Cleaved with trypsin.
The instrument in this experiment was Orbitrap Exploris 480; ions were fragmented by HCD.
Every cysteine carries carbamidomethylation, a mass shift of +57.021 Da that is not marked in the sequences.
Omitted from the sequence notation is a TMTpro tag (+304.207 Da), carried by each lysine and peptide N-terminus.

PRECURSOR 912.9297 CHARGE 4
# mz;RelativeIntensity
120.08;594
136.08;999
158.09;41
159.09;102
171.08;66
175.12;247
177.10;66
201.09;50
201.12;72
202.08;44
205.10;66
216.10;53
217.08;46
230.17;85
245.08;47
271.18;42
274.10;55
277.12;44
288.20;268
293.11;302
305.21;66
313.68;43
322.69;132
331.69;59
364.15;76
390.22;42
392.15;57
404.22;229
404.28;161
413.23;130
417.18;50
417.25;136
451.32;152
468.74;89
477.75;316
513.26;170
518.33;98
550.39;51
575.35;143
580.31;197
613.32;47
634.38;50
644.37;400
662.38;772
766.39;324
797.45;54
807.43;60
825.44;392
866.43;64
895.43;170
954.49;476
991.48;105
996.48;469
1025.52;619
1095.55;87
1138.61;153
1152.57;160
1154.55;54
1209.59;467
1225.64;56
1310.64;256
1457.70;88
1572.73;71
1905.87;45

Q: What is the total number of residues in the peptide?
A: 31 residues.

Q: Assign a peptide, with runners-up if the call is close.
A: VNGSYEALSGGSTSEGFEDFTGGVTEWYELR
Estimated confidence: 99%

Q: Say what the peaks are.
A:
m/z 175.12: y1
m/z 288.20: y2
m/z 417.25: y3
m/z 580.31: y4
m/z 766.39: y5
m/z 895.43: y6
m/z 996.48: y7
m/z 1095.55: y8
m/z 1152.57: y9
m/z 1209.59: y10
m/z 1310.64: y11
m/z 1457.70: y12
m/z 1572.73: y13
m/z 1905.87: y16
m/z 404.28: b1
m/z 518.33: b2
m/z 575.35: b3
m/z 662.38: b4
m/z 825.44: b5
m/z 954.49: b6
m/z 1025.52: b7
m/z 1138.61: b8
m/z 1225.64: b9
m/z 158.09: y1-NH3
m/z 271.18: y2-NH3
m/z 644.37: b4-H2O
m/z 807.43: b5-H2O
m/z 634.38: a4
m/z 797.45: a5
m/z 177.10: int. GF-CO
m/z 201.09: int. EA
m/z 201.12: int. LS
m/z 202.08: int. SGG
m/z 205.10: int. GF
m/z 216.10: int. TGG
m/z 217.08: int. SE
m/z 245.08: int. ED
m/z 274.10: int. SEG
m/z 277.12: int. FE
m/z 293.11: int. YE
m/z 364.15: int. YEA
m/z 392.15: int. FED
m/z 417.18: int. TEW
m/z 120.08: imm(F)
m/z 136.08: imm(Y)
m/z 159.09: imm(W)
m/z 305.21: intact tag

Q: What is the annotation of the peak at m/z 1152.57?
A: The peak at m/z 1152.57 is y9: the last 9 residues (GVTEWYELR), charge 1+.

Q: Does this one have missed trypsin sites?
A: Zero missed sites.